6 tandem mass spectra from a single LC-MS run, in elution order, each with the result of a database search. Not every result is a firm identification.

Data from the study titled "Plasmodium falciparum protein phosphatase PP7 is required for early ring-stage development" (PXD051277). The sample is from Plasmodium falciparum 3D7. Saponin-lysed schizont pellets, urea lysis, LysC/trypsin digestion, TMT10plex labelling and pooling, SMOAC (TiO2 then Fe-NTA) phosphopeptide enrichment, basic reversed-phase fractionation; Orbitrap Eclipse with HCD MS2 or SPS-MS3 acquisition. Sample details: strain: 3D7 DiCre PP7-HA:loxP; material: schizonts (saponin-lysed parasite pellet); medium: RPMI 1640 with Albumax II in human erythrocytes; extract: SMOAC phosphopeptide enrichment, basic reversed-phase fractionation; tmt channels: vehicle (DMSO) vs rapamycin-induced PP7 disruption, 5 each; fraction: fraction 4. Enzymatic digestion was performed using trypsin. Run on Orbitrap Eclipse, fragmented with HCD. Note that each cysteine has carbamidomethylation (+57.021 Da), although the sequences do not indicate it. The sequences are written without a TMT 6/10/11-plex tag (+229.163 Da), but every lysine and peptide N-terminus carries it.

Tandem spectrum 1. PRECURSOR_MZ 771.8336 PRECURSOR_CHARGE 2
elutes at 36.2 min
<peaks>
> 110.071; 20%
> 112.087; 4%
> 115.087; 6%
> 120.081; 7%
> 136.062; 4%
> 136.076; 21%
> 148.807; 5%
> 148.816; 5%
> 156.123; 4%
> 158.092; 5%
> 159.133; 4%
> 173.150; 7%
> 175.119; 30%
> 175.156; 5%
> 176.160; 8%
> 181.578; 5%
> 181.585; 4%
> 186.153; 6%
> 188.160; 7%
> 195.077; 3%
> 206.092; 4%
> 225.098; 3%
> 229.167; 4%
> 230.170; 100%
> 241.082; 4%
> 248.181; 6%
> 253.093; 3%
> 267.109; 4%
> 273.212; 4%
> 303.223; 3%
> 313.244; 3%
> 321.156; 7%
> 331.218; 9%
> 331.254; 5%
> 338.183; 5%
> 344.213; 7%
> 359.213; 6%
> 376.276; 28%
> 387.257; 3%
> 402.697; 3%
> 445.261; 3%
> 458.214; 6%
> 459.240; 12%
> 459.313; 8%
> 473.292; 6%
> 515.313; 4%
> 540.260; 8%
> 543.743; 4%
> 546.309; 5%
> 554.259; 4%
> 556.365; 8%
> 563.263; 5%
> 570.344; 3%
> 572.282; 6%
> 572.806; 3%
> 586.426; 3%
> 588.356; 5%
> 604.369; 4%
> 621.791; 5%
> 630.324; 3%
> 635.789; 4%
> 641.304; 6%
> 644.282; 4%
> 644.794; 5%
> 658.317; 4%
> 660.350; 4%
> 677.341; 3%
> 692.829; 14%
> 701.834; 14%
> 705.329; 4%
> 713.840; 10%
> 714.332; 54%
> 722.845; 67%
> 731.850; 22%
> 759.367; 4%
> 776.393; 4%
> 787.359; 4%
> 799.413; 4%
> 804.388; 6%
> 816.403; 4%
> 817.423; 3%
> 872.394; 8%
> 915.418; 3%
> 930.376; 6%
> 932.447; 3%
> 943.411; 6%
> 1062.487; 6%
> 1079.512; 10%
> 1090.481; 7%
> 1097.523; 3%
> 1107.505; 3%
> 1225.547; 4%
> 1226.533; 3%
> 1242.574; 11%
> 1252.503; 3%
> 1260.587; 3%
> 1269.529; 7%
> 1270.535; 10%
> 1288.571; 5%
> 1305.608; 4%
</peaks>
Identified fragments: {"175.12": "y1+ +R", "338.18": "y2+ +Y", "572.28": "y4+ +SF", "359.21": "b1+ +E", "515.31": "b2+ +R", "804.39": "b4+ +CE", "402.70": "b4++", "158.09": "y1-NH3+", "321.16": "y2-NH3+", "641.30": "y5-H3PO4+", "930.38": "y7-H3PO4+", "543.74": "y8-H3PO4++", "658.32": "b3-NH3+", "787.36": "b4-NH3+", "1107.51": "b7-H3PO4+", "554.26": "b7-H3PO4++", "635.79": "b8-H3PO4++", "331.22": "a1+", "776.39": "a4+", "722.85": "prec-H3PO4++", "112.09": "immonium R-NH3", "120.08": "immonium F", "136.08": "immonium Y", "230.17": "cleaved tag"}
Best match: ERCES(+79.97)SFYR, probability 0.95
Bond coverage: 6 of 8
Neutral mass: 1541.653 Da

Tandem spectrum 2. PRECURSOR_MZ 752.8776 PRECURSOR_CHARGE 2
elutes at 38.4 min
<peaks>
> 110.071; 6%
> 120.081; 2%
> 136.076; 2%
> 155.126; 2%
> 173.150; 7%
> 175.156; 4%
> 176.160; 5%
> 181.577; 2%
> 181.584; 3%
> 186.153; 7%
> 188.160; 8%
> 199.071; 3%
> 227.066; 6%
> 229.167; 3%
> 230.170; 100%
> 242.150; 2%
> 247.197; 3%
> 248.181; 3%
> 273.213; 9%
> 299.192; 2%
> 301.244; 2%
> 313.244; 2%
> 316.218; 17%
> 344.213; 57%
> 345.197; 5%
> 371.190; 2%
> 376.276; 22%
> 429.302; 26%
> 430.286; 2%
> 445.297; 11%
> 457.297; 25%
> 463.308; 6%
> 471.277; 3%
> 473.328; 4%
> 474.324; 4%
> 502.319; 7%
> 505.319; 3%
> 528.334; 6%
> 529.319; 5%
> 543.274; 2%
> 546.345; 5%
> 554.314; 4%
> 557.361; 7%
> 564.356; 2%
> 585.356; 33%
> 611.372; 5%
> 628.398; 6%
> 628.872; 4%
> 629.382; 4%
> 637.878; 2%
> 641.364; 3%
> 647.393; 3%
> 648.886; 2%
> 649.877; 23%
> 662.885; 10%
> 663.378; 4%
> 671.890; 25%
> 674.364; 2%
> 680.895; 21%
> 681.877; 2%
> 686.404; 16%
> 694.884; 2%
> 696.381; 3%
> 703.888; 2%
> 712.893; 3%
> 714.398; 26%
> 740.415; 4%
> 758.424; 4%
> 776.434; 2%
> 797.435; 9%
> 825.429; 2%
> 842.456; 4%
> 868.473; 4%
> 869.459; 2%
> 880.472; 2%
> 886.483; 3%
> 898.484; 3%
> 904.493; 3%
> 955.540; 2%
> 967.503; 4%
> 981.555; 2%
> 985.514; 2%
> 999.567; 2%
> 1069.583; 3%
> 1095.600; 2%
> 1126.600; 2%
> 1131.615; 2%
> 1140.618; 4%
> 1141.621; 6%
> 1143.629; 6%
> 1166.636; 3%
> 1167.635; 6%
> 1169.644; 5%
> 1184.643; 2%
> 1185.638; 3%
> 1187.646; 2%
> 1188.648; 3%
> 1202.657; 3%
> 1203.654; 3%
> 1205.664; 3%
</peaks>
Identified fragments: {"376.28": "y1+ +K", "543.27": "y2+ +S(+79.97)", "344.21": "b1+ +N", "457.30": "b2+ +I", "585.36": "b3+ +Q", "714.40": "b4+ +E", "445.30": "y2-H3PO4+", "546.35": "y3-H3PO4+", "696.38": "b4-H2O+", "797.44": "b5-CH4SO+", "898.48": "b6-CH4SO+", "316.22": "a1+", "429.30": "a2+", "557.36": "a3+", "686.40": "a4+", "703.89": "prec-H3PO4++", "371.19": "internal-IQE", "230.17": "cleaved tag"}
Best match: NIQEM(+15.99)TS(+79.97)K, probability 0.55 or NIQEM(+15.99)T(+79.97)SK, probability 0.40
Positional isomers that this scan does not fully resolve.
Neutral mass: 1503.741 Da

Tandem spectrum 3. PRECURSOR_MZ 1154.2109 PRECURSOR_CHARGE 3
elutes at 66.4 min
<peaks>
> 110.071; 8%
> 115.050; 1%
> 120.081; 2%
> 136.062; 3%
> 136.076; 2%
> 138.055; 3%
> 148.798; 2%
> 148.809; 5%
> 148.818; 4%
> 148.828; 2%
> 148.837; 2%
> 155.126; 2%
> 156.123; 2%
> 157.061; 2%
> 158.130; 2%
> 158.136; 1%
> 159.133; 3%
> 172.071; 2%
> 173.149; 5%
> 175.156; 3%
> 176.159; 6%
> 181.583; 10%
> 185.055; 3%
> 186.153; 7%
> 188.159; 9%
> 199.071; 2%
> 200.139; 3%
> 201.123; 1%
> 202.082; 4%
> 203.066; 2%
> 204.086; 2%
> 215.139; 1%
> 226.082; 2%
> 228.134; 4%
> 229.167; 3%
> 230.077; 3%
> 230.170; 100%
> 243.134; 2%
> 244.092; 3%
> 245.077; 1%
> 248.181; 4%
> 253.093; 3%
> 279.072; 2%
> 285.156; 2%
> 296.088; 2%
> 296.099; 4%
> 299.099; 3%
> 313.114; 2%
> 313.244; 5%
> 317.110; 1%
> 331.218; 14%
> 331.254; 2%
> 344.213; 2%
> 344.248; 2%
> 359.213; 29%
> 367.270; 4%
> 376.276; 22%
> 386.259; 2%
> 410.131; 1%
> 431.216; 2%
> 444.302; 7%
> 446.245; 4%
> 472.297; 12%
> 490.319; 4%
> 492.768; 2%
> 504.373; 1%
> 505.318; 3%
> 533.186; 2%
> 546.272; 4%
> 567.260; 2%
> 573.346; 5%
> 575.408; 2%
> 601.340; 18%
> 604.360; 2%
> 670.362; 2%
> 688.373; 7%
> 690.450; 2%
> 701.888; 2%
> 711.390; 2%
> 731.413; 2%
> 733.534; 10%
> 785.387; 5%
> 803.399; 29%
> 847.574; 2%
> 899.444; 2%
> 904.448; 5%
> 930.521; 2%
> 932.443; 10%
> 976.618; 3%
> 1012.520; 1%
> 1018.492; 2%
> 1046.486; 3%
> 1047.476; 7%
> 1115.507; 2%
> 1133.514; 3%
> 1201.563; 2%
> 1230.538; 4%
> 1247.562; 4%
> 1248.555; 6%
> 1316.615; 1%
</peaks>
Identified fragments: {"376.28": "y1+ +K", "733.53": "y2+ +K", "367.27": "y2++", "847.57": "y3+ +N", "976.62": "y4+ +E", "359.21": "b1+ +E", "472.30": "b2+ +I", "601.34": "b3+ +E", "688.37": "b4+ +S", "803.40": "b5+ +D", "932.44": "b6+ +E", "1046.49": "b7+ +N", "1133.51": "b8+ +S", "1247.56": "b9+ +N", "701.89": "y8-H3PO4++", "670.36": "b4-H2O+", "785.39": "b5-H2O+", "1115.51": "b8-H2O+", "1230.54": "b9-NH3+", "331.22": "a1+", "444.30": "a2+", "573.35": "a3+", "904.45": "a6+", "1018.49": "a7+", "285.16": "internal-NIG", "299.10": "internal-NSD-H2O", "317.11": "internal-NSD", "230.17": "cleaved tag"}
Best match: EIESDENSNIGNINSDNS(+79.97)NEENKK, probability 0.85 or EIESDENSNIGNINS(+79.97)DNSNEENKK, probability 0.10
Positional isomers that this scan does not fully resolve.
Bond coverage: 13 of 23
Neutral mass: 3459.611 Da

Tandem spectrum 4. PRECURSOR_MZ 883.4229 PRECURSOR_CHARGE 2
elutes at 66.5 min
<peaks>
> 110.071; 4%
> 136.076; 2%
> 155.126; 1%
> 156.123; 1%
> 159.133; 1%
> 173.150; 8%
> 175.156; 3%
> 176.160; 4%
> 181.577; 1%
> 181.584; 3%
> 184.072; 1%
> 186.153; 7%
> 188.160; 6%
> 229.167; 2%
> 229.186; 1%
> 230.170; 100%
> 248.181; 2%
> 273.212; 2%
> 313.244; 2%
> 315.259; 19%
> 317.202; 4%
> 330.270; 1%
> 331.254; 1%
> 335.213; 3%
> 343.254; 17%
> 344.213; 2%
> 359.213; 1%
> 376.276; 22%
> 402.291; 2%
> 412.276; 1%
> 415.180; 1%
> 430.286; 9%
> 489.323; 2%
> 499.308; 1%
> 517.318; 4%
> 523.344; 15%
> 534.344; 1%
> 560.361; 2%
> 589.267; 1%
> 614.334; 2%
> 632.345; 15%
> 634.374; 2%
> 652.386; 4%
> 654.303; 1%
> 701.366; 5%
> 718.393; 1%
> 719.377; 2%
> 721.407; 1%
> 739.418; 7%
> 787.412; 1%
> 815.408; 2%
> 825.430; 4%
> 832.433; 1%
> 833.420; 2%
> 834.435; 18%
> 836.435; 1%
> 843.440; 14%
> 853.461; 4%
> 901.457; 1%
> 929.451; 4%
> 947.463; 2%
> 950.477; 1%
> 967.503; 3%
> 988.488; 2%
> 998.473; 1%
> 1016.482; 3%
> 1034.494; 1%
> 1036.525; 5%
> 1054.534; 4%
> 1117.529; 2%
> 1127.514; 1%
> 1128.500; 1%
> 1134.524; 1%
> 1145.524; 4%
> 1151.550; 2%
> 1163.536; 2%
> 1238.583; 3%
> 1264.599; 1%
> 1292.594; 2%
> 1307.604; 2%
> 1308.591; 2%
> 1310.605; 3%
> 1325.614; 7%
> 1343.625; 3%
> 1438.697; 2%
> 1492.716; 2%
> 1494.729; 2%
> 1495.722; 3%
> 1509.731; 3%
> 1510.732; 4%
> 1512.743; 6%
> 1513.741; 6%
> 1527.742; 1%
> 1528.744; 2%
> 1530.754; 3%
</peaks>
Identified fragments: {"376.28": "y1+ +K", "523.34": "y2+ +F", "652.39": "y3+ +E", "739.42": "y4+ +S", "853.46": "y5+ +N", "967.50": "y6+ +N", "343.25": "b1+ +I", "430.29": "b2+ +S", "517.32": "b3+ +S", "632.35": "b4+ +D", "634.37": "y3-H2O+", "721.41": "y4-H2O+", "836.44": "y5-NH3+", "950.48": "y6-NH3+", "1036.53": "y7-H3PO4+", "1151.55": "y8-H3PO4+", "1238.58": "y9-H3PO4+", "1325.61": "y10-H3PO4+", "412.28": "b2-H2O+", "499.31": "b3-H2O+", "614.33": "b4-H2O+", "701.37": "b5-H3PO4+", "815.41": "b6-H3PO4+", "929.45": "b7-H3PO4+", "1016.48": "b8-H3PO4+", "1145.52": "b9-H3PO4+", "1292.59": "b10-H3PO4+", "315.26": "a1+", "402.29": "a2+", "489.32": "a3+", "834.44": "prec-H3PO4++", "230.17": "cleaved tag"}
Best match: ISSDS(+79.97)NNSEFK, probability 0.99
Bond coverage: 10 of 10
Neutral mass: 1764.831 Da

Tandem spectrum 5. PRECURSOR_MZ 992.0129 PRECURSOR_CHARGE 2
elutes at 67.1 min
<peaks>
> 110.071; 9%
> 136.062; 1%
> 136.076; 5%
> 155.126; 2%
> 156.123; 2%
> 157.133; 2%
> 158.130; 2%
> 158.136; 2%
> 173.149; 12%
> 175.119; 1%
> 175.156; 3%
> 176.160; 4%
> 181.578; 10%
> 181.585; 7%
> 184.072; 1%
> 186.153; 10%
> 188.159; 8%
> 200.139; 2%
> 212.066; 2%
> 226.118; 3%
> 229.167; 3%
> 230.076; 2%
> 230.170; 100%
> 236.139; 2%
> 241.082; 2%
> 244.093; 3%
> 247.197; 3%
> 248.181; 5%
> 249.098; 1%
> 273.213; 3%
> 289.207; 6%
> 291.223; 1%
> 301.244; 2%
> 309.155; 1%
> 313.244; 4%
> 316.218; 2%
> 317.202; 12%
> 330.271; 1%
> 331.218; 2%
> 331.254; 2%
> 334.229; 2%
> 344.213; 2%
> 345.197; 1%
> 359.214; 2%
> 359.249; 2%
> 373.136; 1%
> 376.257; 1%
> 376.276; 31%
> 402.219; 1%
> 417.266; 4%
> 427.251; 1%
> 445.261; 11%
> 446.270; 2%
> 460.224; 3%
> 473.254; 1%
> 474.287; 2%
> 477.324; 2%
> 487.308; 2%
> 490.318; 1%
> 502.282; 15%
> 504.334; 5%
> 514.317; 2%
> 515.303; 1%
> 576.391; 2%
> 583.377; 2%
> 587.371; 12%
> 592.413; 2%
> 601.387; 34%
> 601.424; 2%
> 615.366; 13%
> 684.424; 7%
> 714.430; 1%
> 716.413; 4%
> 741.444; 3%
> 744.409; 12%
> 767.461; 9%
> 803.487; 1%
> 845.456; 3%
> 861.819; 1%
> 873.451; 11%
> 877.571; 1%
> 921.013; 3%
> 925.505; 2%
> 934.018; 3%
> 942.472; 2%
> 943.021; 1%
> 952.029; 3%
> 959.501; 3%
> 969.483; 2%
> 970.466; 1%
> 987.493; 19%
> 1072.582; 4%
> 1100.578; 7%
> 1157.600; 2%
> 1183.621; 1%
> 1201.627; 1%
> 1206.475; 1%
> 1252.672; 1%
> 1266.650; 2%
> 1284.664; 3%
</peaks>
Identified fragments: {"376.28": "y1+ +K", "504.33": "y2+ +Q", "601.39": "y3+ +P", "317.20": "b1+ +S", "445.26": "b2+ +Q", "502.28": "b3+ +G", "615.37": "b4+ +I", "744.41": "b5+ +E", "873.45": "b6+ +E", "987.49": "b7+ +N", "1100.58": "b8+ +L", "1201.63": "b9+ +T", "359.25": "y1-NH3+", "487.31": "y2-NH3+", "583.38": "y3-H2O+", "684.42": "y4-H3PO4+", "427.25": "b2-H2O+", "969.48": "b7-H2O+", "970.47": "b7-NH3+", "1183.62": "b9-H2O+", "1284.66": "b10-H3PO4+", "289.21": "a1+", "417.27": "a2+", "474.29": "a3+", "587.37": "a4+", "716.41": "a5+", "845.46": "a6+", "959.50": "a7+", "1072.58": "a8+", "943.02": "prec-H3PO4++", "373.14": "internal-EEN", "230.17": "cleaved tag"}
Best match: SQGIEENLTT(+79.97)PQK, probability 0.98
Bond coverage: 12 of 12
Neutral mass: 1982.011 Da

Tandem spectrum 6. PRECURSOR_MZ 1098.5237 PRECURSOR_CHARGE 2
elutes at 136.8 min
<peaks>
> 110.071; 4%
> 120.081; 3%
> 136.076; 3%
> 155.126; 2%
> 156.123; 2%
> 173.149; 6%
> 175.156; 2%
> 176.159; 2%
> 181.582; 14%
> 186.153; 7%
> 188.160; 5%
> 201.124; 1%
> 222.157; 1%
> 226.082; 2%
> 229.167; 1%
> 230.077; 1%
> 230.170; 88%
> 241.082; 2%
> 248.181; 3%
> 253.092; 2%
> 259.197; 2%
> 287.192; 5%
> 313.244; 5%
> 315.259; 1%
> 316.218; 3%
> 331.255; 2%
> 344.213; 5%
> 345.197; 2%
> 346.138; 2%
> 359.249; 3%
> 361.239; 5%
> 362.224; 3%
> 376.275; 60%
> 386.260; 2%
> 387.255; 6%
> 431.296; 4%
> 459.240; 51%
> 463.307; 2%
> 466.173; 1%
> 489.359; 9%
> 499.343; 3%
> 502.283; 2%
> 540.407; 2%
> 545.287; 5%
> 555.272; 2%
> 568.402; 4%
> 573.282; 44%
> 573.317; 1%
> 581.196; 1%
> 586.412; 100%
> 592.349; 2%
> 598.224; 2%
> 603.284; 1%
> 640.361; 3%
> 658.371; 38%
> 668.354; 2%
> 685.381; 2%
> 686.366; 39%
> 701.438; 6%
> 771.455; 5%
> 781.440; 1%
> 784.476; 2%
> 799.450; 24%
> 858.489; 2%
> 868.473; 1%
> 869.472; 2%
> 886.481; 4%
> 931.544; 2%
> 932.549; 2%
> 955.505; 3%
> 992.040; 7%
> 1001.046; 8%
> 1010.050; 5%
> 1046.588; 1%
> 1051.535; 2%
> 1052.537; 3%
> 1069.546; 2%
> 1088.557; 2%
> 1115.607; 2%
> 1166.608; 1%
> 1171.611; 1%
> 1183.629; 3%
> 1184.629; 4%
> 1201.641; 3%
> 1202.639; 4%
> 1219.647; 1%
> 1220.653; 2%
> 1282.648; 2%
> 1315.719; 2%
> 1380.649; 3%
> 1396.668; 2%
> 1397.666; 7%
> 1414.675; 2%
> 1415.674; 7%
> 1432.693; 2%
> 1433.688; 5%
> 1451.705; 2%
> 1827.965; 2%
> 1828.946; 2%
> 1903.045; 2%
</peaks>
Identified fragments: {"376.28": "y1+ +K", "489.36": "y2+ +L", "586.41": "y3+ +P", "701.44": "y4+ +D", "287.19": "b1+ +G", "344.21": "b2+ +G", "459.24": "b3+ +D", "573.28": "b4+ +N", "686.37": "b5+ +I", "799.45": "b6+ +I", "886.48": "b7+ +S", "359.25": "y1-NH3+", "568.40": "y3-H2O+", "784.48": "y5-H3PO4+", "931.54": "y6-H3PO4+", "555.27": "b4-H2O+", "668.35": "b5-H2O+", "781.44": "b6-H2O+", "868.47": "b7-H2O+", "955.51": "b8-H3PO4+", "1069.55": "b9-H3PO4+", "259.20": "a1+", "316.22": "a2+", "545.29": "a4+", "658.37": "a5+", "771.46": "a6+", "858.49": "a7+", "201.12": "internal-IS", "230.08": "internal-DN", "120.08": "immonium F", "230.17": "cleaved tag", "932.55": "y6-H3PO4+ iso1"}
Best match: GGDNIISS(+79.97)NFT(+79.97)DPLK, probability 0.90 or GGDNIIS(+79.97)SNFT(+79.97)DPLK, probability 0.10
Positional isomers that this scan does not fully resolve.
Bond coverage: 11 of 14
Neutral mass: 2195.033 Da